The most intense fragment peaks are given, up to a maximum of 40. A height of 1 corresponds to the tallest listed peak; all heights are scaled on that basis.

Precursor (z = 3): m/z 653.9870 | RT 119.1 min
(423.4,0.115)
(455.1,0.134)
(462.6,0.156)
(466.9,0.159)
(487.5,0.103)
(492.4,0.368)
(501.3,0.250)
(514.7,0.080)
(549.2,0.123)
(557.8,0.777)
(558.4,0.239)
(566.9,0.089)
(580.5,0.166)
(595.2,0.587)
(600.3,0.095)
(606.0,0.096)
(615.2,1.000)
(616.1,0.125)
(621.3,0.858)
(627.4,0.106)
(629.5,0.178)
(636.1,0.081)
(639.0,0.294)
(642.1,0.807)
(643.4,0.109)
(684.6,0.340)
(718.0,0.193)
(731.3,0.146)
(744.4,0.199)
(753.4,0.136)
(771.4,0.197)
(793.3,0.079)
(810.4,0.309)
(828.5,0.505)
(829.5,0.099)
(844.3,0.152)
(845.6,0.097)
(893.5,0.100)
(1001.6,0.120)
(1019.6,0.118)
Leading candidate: (+229.16)-EQLMNSSLGSGTAS(+79.97)LR (0.70) / (+229.16)-EQLMNSSLGSGT(+79.97)ASLR (0.30)
Protein: Disks large homolog 4 (Dlg4, Q62108) | Location: 409-424 | Taxon: Mus musculus | Measured neutral mass: 1958.939 Da
Peak labels for the first candidate: 455.1 is y3, 487.5 is b2, 514.7 is y10^2, 558.4 is y11^2, 566.9 is b8^2, 595.2 is b9^2, 600.3 is b3, 615.2 is y12^2, 621.3 is precursor-H3PO4^3, 627.4 is y5, 639.0 is b10^2, 684.6 is y6, 718.0 is b12^2, 731.3 is b4, 744.4 is b13-H2O^2, 753.4 is b13^2 or y7-H2O, 771.4 is y7, 793.3 is y15-NH3^2, 828.5 is y8, 829.5 is y8 iso1, 845.6 is b5, 893.5 is b15^2, 1001.6 is b7-H2O, 1019.6 is b7

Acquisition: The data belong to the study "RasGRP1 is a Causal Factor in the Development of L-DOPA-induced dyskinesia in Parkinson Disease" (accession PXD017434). Sample origin: Mus musculus. Experimental condition: material: striatum; treatment: L-DOPA; extract: phosphopeptide enrichment (Fe-NTA). For digestion, trypsin was used. Peptides were fragmented with CID and the spectra were recorded on Orbitrap Fusion. Fragment m/z values are accurate only to about 0.5.